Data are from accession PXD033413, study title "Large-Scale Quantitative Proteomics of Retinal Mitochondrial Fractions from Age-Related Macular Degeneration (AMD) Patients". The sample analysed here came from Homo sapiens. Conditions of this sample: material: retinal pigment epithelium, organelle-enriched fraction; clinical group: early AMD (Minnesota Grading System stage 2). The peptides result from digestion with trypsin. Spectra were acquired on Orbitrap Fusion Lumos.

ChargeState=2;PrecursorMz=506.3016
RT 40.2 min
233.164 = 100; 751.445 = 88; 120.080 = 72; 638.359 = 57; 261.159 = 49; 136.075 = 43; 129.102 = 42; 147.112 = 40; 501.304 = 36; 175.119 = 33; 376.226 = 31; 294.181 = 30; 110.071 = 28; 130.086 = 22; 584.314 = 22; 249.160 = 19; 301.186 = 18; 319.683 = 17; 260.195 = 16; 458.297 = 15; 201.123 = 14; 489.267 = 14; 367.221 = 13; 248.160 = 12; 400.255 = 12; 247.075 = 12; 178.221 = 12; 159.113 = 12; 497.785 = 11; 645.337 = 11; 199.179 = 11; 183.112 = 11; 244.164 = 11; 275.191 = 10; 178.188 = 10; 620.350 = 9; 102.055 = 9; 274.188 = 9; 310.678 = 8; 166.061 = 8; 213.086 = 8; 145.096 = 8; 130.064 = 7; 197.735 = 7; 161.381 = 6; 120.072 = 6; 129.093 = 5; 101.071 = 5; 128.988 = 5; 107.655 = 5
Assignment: FIIHTVGPK (confident, 99%)
Modified residues: none | Molecular formula: C49H78N12O11 | Calculated mass: 1010.5913 Da | Mass error: -2.6 ppm | Bonds covered: 7 of 8 | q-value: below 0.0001 | From protein: Ganglioside-induced differentiation-associated protein 2 (GDAP2, Q9NXN4) | Position in protein: 124-132 | Species: Homo sapiens | Stretches of unproven order: F1-I2
Peaks accounted for:
110.071 immonium H
120.080 immonium F
129.102 y1-H2O
130.086 y1-NH3
147.112 y1
183.112 internal TV-H2O
201.123 internal TV
233.164 a2
244.164 y2
261.159 b2
301.186 y3
310.678 y6-H2O++
319.683 y6++
367.221 y7-H2O++
376.226 y7++
400.255 y4
497.785 precursor-NH3++
501.304 y5
620.350 y6-H2O
638.359 y6
751.445 y7